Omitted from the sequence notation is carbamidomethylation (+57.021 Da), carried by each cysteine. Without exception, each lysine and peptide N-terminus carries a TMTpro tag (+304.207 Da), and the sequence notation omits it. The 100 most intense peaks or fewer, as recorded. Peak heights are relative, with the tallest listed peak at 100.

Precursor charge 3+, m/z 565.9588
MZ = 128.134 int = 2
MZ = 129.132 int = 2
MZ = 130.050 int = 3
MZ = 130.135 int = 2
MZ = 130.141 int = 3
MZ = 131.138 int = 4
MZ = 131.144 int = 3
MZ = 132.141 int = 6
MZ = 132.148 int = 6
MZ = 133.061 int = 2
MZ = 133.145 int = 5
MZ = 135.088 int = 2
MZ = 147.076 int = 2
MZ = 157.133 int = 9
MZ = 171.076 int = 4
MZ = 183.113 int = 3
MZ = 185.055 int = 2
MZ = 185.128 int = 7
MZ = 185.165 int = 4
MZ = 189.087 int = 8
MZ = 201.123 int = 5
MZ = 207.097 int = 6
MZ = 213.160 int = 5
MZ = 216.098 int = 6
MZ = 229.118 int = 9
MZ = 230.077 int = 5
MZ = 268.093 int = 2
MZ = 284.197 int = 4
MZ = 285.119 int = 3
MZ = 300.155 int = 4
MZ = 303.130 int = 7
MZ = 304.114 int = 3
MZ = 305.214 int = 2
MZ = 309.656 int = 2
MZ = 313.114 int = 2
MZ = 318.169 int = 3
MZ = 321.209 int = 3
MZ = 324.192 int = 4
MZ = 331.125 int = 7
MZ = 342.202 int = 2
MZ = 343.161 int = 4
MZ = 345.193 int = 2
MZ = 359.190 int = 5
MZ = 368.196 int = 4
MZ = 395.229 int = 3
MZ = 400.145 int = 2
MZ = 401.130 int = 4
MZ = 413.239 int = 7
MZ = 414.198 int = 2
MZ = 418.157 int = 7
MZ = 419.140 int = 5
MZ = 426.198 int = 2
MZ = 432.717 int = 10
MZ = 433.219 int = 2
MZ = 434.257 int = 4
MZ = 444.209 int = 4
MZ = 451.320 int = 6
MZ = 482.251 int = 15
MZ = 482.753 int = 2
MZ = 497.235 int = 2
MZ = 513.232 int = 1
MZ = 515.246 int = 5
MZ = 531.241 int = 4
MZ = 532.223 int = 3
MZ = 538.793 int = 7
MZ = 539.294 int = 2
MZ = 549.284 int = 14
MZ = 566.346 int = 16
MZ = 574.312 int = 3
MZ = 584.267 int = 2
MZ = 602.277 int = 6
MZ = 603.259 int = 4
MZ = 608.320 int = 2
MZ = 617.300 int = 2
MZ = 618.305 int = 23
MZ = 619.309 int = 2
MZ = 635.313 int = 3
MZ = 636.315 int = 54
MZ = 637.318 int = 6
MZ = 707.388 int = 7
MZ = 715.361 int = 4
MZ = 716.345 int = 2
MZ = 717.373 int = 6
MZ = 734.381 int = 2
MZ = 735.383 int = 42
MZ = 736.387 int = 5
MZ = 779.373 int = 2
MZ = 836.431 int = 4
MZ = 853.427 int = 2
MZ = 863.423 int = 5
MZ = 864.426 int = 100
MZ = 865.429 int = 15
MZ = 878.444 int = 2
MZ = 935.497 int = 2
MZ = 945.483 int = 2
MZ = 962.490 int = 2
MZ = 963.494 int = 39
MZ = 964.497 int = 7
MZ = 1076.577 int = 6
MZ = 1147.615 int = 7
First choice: EDSVEVLAIDNTS (0.99)
Modified residues: only the fixed ones | Elemental formula: C65[13C]7H119N15[15N]2O29 | Monoisotopic mass: 1694.8535 Da | Matched intensity: 79% | Bond coverage: 9 of 12 | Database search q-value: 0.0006 | Protein match: Methylmalonyl-CoA mutase, mitochondrial (Mmut, P16332) | Species: Mus musculus | Peptide ends: one end was not made by the enzyme
Annotated peaks:
128.13  reporter
129.13  reporter
130.14  reporter
130.14  reporter
131.14  reporter
131.14  reporter
132.14  reporter
132.15  reporter
133.15  reporter
157.13  LA-CO internal
185.13  LA internal
185.17  VL-CO internal
189.09  y2-H2O
201.12  VE-CO internal
207.10  y2
213.16  VL internal
216.10  NT internal
229.12  VE internal
230.08  DN internal
284.20  VLA internal
300.16  AID internal
303.13  y3-H2O
304.11  y3-NH3
305.21  tag ion
313.11  DNT-H2O internal
324.19  EVL-H2O internal
331.13  DNT internal
342.20  EVL internal
343.16  IDN internal
413.24  EVLA internal
414.20  AIDN internal
418.16  y4-H2O
419.14  y4-NH3
434.26  b1
444.21  IDNT internal
531.24  y5-H2O
532.22  y5-NH3
549.28  b2
602.28  y6-H2O
603.26  y6-NH3
608.32  a3
618.31  b3-H2O
619.31  b3-H2O 13C
636.32  b3
637.32  b3 13C
707.39  a4
715.36  y7-H2O
716.35  y7-NH3
717.37  b4-H2O
735.38  b4
736.39  b4 13C
836.43  a5
864.43  b5
865.43  b5 13C
935.50  a6
945.48  b6-H2O
963.49  b6
964.50  b6 13C
1076.58  b7
1147.62  b8

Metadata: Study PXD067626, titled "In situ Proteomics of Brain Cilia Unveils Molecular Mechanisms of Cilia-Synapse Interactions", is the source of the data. The sample was taken from Mus musculus. Sample conditions: extract: streptavidin-enriched biotinylated proteins; fraction: fraction 1. The protease here was trypsin. Fragmentation type: HCD.